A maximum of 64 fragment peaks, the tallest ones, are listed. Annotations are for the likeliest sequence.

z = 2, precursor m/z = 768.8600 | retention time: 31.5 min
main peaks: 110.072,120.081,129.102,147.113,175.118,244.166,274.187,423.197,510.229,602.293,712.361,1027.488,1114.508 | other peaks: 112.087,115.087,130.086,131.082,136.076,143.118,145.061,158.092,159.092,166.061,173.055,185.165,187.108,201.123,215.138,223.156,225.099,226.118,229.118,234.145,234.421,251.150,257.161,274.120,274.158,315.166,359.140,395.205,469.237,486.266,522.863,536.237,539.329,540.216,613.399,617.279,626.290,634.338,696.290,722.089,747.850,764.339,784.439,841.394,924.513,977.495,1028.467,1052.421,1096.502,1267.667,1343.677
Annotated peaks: 175.118 = y1; 274.187 = y2; 486.266 = y4; 712.361 = y6; 1027.488 = y8; 1114.508 = y9; 626.290 = y10^2; 173.055 = b1; 423.197 = b3; 510.229 = b4; 158.092 = y1-NH3; 257.161 = y2-NH3; 469.237 = y4-NH3; 1096.502 = y9-H2O; 617.279 = y10-H2O^2; 145.061 = a1; 395.205 = a3; 223.156 = int(LH-CO); 225.099 = int(HS); 251.150 = int(LH); 274.120 = int(SW); 540.216 = int(HSWE); 110.072 = immonium H; 112.087 = immonium R-NH3; 159.092 = immonium W
Putative peptide: [Carbamyl]-ELHSWEPEPDVR
Estimated probability: 0.99
Modified residues: carbamylation on the N-terminus; Formula: C67H97N19O23; Error: +3.2 ppm; Explained intensity: 63%; Backbone bonds with an ion: 8 of 11; Protein: Protein HGH1 homolog (HGH1, Q9BTY7); Location: 317-328; Taxon: Homo sapiens; Stretches of unproven order: W5-E6, P7-E8, P9-D10

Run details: This one is from Homo sapiens. Recorded for this sample: material: lung tissue; clinical group: lung squamous cell carcinoma tumor; method: label-free LC-MS/MS, Q Exactive, basic reversed-phase fractionation; fraction: bRPLC fraction 12. Proteolytic enzyme: trypsin. The peptide ions were fragmented by HCD.